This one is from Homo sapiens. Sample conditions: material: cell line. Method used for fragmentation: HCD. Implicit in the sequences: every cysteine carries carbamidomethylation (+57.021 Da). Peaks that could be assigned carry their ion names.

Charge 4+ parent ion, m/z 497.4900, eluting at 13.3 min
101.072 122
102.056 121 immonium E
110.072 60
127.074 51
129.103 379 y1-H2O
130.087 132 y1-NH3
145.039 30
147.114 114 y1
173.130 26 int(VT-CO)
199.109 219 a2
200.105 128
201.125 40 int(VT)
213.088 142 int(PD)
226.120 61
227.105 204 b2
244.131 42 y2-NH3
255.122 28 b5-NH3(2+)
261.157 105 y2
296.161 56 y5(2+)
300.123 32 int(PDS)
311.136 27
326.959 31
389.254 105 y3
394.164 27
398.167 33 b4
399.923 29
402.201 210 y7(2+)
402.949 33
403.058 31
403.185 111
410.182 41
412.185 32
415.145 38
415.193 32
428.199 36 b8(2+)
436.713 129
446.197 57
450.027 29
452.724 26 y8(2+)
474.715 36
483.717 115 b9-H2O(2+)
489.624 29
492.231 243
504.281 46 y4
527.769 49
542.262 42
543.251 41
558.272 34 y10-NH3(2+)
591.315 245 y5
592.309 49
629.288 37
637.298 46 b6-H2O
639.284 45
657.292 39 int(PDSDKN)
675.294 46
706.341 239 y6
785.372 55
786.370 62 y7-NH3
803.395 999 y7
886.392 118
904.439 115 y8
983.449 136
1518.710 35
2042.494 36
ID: PEGNKEEAQ(+0.98)VTPDSDKNK
Conf.: low
Other candidates: PEGNKEEAQVTPDSDKNK picked at isotope +1 - low
Species: Homo sapiens | Precursor neutral mass: 1985.931 Da